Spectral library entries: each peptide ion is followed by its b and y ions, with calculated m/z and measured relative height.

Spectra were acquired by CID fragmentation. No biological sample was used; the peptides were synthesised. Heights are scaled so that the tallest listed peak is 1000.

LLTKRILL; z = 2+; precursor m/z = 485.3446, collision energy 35
227.175[240] (b2)
245.186[60] (y2)
306.713[50] (b5^2)
321.737[20] (y5^2)
328.223[60] (b3)
363.255[210] (b6^2)
372.261[750] (y6^2)
419.797[360] (b7^2)
428.803[1000] (y7^2)
456.318[40] (b4)
514.371[130] (y4)
612.419[430] (b5)
642.466[190] (y5)
725.503[190] (b6)
743.514[950] (y6)
838.587[50] (b7)
856.598[40] (y7)

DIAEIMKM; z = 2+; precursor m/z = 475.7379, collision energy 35
150.058[260] (y1)
229.118[360] (b2)
261.643[50] (y4^2)
278.153[270] (y2)
300.155[120] (b3)
326.164[70] (y5^2)
361.682[150] (y6^2)
401.212[720] (b7^2)
409.194[190] (y3)
418.224[70] (y7^2)
429.198[240] (b4)
522.278[140] (y4)
542.282[210] (b5)
651.320[210] (y5)
673.323[460] (b6)
722.358[1000] (y6)
801.417[690] (b7)

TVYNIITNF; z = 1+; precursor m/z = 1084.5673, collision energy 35
364.187[32] (b3)
381.177[63] (y3)
478.230[84] (b4)
494.261[74] (y4)
591.314[716] (b5)
607.345[116] (y5)
704.398[916] (b6)
721.388[168] (y6)
805.445[484] (b7)
884.451[1000] (y7)
919.488[842] (b8)

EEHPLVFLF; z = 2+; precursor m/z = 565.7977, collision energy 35
166.086[170] (y1)
279.170[220] (y2)
396.151[30] (b3)
426.239[430] (y3)
483.258[1000] (b8^2)
525.307[30] (y4)
606.288[40] (b5)
705.357[540] (b6)
735.444[30] (y6)
852.425[430] (b7)
965.509[790] (b8)

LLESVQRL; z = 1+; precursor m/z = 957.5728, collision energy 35
443.250[10] (b4)
515.330[20] (y4)
542.318[20] (b5)
602.362[510] (y5)
670.377[20] (b6)
731.405[20] (y6)
826.478[200] (b7)
844.489[1000] (y7)

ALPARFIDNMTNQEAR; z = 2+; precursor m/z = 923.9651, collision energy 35
482.219[20] (y8^2)
509.319[30] (b5)
539.733[10] (y9^2)
565.295[10] (b10^2)
596.275[20] (y10^2)
615.819[20] (b11^2)
617.300[30] (y5)
656.388[20] (b6)
672.840[20] (b12^2)
718.348[60] (y6)
736.869[430] (b13^2)
769.472[50] (b7)
783.378[10] (y13^2)
801.391[30] (b14^2)
831.904[140] (y14^2)
836.909[30] (b15^2)
849.388[500] (y7)
884.499[1000] (b8)
888.446[90] (y15^2)
963.431[940] (y8)
998.542[10] (b9)
1078.458[50] (y9)
1129.582[20] (b10)
1191.542[30] (y10)
1230.630[20] (b11)
1338.611[70] (y11)
1344.673[10] (b12)
1601.774[60] (b14)
1672.811[20] (b15)